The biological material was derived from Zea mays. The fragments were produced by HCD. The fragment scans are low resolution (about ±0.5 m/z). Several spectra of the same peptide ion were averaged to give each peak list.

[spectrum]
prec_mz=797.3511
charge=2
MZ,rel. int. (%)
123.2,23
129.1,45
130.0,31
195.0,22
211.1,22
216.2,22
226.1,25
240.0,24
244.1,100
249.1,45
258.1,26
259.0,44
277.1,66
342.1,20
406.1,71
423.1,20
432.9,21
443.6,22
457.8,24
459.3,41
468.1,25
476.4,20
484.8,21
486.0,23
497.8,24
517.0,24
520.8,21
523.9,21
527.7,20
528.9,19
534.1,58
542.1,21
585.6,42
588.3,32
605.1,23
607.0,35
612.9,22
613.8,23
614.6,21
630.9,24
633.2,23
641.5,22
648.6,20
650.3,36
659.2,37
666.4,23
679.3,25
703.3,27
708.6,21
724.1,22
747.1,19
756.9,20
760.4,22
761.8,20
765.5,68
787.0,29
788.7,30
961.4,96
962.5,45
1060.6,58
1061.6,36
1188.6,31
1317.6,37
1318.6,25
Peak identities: 244.1 y2 +PK; 459.3 y4 +SK; 588.3 y5 +E; 703.3 y6 +D; 961.4 y8 +EE; 1060.6 y9 +V; 1188.6 y10 +Q; 1317.6 y11 +E; 659.2 y11 2+; 277.1 b2 +M(ox)E; 406.1 b3 +E; 534.1 b4 +Q; 633.2 b5 +V; 129.1 y1-H2O; 226.1 y2-H2O; 259.0 b2-H2O; 249.1 a2; 962.5 y8 isotope; 1061.6 y9 isotope; 1318.6 y11 isotope
Peptide call: M(ox)EEQVEEDESKPK
Chance of being right: 0.99
Modified residues: oxidation on M1
Intensity explained: 47%
Backbone bonds with an ion: 8 of 12
Residues the ladder does not order: M1-E2, S10-K11, P12-K13